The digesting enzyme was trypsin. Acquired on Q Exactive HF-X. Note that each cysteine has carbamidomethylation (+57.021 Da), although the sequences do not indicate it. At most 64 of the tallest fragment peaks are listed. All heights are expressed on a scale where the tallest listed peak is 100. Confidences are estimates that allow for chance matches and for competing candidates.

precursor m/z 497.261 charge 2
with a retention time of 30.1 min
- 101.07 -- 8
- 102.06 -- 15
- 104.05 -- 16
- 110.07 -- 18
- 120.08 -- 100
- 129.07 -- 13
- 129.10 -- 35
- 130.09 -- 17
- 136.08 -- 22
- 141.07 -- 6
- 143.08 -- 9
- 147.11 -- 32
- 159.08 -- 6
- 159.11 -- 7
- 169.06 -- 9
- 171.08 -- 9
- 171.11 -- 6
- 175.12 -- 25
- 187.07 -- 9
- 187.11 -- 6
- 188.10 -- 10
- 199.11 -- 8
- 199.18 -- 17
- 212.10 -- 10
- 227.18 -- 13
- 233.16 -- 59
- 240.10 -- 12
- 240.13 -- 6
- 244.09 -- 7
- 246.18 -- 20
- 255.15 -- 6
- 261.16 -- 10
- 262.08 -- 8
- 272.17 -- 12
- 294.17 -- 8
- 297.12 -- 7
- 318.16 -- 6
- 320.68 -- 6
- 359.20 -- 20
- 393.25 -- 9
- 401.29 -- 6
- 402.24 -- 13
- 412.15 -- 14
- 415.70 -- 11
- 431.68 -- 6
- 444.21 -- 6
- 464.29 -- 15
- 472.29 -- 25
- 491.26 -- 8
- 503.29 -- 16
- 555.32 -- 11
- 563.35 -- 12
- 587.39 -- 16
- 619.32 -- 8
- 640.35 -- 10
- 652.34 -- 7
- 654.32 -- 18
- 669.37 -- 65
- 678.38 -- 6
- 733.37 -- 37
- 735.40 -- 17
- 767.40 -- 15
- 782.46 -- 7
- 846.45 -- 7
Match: FLNM[+15.9949]LSPR
Reliability: 99%
Monoisotopic mass: 992.5113 Da | Intensity explained: 42% | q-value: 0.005 | Residues whose order the peaks leave open: none
Explained peaks:
120.08 → imm(F)
669.37 → y6-64
233.16 → a2
733.37 → y6
472.29 → y4
175.12 → y1
359.20 → y3
104.05 → imm(M)
272.17 → y2
555.32 → y5-64
261.16 → b2
619.32 → y5
846.45 → y7
782.46 → y7-64
255.15 → y2-17